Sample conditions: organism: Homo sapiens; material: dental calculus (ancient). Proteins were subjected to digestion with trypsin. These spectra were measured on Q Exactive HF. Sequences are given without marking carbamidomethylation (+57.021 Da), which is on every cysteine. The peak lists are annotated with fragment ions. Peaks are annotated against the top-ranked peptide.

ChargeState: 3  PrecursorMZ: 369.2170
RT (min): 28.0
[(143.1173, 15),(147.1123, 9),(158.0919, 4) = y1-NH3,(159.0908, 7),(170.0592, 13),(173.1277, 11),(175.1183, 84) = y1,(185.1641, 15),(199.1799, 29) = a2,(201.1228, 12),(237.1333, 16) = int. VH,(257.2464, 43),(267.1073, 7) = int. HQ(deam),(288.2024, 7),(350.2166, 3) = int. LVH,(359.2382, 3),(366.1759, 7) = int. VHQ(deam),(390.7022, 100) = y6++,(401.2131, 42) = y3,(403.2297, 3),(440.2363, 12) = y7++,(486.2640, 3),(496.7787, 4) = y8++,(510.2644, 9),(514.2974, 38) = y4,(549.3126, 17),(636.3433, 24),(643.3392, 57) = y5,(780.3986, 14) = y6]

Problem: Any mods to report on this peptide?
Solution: Modified: yes (deamidation on Q5).

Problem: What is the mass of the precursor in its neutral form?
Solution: Evaluating 3 × (m/z − 1.00728) gives 1104.629 Da.

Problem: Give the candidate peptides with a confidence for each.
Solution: ILVHQ(deam)LPER
How sure: 99%
Other contenders: n/a

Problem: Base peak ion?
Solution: That peak, m/z 390.7022, is y6++: the last 6 residues (HQLPER), charge 2+.

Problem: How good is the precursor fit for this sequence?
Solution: Theoretical m/z = 369.2170, thus error = 0.0 ppm.

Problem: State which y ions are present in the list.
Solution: y1, y3, y4, y5, y6, y7 and y8.

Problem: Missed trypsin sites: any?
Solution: It has none.